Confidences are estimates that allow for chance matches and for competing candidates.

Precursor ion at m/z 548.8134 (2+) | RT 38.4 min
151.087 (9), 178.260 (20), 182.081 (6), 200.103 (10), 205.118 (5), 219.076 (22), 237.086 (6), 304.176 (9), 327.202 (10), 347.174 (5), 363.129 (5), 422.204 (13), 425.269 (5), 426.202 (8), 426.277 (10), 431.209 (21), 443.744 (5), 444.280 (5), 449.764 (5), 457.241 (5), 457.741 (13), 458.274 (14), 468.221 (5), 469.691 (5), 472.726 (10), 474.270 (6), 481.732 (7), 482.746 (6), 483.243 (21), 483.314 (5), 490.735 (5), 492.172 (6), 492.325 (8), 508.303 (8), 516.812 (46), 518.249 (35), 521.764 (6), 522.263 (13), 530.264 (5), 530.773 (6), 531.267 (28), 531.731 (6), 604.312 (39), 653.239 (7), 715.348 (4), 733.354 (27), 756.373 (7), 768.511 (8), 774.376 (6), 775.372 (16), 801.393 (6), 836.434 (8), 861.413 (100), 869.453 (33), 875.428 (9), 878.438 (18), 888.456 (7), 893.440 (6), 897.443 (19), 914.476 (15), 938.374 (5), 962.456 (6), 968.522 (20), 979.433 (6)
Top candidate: KVLSRALM(ox)Y (confidence 0.90)
PTMs: oxidation on M8
Chemical formula: C49H85N13O13S
Error: +1.1 ppm
Protein: Probable E3 ubiquitin-protein ligase HECTD4 (HECTD4, Q9Y4D8)
Organism: Homo sapiens
Neutral mass: 1095.612 Da
Matched peaks:
m/z 182.08: y1
m/z 449.76: b8-NH3^2
m/z 458.27: b8^2
m/z 516.81: precursor-CH4SO^2
m/z 756.37: y6
m/z 768.51: b7
m/z 869.45: y7
m/z 968.52: y8

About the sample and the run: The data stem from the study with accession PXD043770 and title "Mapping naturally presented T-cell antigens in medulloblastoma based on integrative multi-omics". The sample was sourced from Homo sapiens. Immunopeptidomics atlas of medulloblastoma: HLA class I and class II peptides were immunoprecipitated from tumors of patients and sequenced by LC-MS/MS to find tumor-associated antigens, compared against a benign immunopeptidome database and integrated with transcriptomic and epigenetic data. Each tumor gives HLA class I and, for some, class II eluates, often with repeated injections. No protease step here; the peptides were measured undigested. Spectra from Orbitrap Fusion Lumos, fragmentation method CID.